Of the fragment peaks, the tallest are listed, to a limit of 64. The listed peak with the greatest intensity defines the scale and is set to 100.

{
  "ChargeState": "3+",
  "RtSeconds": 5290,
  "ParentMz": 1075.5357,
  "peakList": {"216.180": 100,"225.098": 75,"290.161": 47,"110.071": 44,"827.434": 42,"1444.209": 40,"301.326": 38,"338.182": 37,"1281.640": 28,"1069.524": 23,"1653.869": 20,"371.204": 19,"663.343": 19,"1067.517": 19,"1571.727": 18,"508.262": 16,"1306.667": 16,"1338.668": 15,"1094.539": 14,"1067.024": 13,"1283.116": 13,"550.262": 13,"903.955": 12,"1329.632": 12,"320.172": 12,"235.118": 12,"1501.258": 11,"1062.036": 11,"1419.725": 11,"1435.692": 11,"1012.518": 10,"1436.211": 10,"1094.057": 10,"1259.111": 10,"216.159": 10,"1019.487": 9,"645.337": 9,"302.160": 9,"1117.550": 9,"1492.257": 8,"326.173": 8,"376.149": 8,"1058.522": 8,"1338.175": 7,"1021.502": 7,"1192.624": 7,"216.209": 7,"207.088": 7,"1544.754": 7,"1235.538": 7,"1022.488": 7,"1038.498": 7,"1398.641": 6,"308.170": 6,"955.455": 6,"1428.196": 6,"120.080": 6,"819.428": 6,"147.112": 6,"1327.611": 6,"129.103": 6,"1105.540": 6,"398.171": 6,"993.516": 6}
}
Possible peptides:
1) HSLPDLPYDYGALEPHINAQIMQLHHSK - 99%
Modified residues: none; Error: -0.6 ppm; Matched intensity: 56%; Cleavages seen: 14 of 27; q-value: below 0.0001; Organism: Mus musculus
Peak annotations:
ion	m/z
imm H	110.07
y1-H2O	129.10
y1	147.11
b2-H2O	207.09
b2	225.10
internal-PH	235.12
b3-H2O	320.17
internal-LPD	326.17
b3	338.18
y3	371.20
internal-PYD	376.15
y4	508.26
b5	550.26
b6-H2O	645.34
b6	663.34
y14(2+)	827.43
y8	993.52
y18(2+)	1012.52
b9	1038.50
parent-H2O(3+)	1069.52
y19(2+)	1094.06
y10	1192.62
y22(2+)	1281.64
y11	1306.67
b12	1329.63
y23(2+)	1338.18
y23(2+) 13C	1338.67
y25-NH3(2+)	1435.69
y25(2+)	1444.21
y26-NH3(2+)	1492.26
b14	1571.73
y14	1653.87

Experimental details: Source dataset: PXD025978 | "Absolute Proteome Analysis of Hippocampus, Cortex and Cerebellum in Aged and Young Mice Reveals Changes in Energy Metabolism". The sample was taken from Mus musculus. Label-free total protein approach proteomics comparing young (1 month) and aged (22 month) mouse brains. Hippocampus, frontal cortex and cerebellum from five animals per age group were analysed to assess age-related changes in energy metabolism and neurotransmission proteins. Enzyme: trypsin. Peptides were fragmented with HCD and the spectra were recorded on Q Exactive HF.